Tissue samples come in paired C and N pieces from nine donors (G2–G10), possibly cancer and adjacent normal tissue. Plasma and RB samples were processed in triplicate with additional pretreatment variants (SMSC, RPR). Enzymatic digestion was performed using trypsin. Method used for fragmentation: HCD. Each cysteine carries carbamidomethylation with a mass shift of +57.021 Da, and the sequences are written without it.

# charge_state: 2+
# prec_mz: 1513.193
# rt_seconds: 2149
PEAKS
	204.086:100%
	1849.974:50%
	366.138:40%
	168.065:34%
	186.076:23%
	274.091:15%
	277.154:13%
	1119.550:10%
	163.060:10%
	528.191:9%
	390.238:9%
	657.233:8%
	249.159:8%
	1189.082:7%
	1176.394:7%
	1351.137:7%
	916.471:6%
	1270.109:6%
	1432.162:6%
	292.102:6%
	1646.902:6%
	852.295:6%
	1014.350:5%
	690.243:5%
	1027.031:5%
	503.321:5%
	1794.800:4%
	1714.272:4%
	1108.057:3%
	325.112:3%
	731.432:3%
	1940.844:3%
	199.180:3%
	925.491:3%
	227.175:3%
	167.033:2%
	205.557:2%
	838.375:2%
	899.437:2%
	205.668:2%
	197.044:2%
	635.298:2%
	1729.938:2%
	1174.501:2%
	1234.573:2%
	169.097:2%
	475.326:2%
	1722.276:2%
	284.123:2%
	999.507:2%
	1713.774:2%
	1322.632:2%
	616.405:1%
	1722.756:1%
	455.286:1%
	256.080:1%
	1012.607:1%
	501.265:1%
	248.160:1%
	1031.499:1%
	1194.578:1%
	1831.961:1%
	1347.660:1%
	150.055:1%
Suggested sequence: YIIILDPAISGNETK, glycosylated (about 1378 Da of glycan, composition uncertain), 90%
Peak annotations: 248.160 is y_2, 635.298 is y_6, 916.471 is y_9, 1031.499 is y_10, 277.154 is b_2, 390.238 is b_3, 503.321 is b_4, 616.405 is b_5, 731.432 is b_6, 1012.607 is b_9, 899.437 is y_9-NH3, 249.159 is a_2, 475.326 is a_4, 168.065 is ox HexNAc-2H2O, 186.076 is ox HexNAc-H2O, 204.086 is ox HexNAc, 366.138 is ox HexHexNAc, 528.191 is ox Hex2HexNAc, 925.491 is Y1^2+, 1027.031 is Y2^2+, 1108.057 is Y3^2+, 1189.082 is Y4^2+, 1270.109 is Y5^2+, 1646.902 is Y0, 1849.974 is Y1, 169.097 is int. PA, 199.180 is int. II-CO, 227.175 is int. II, 284.123 is int. DPA, 455.286 is int. IILD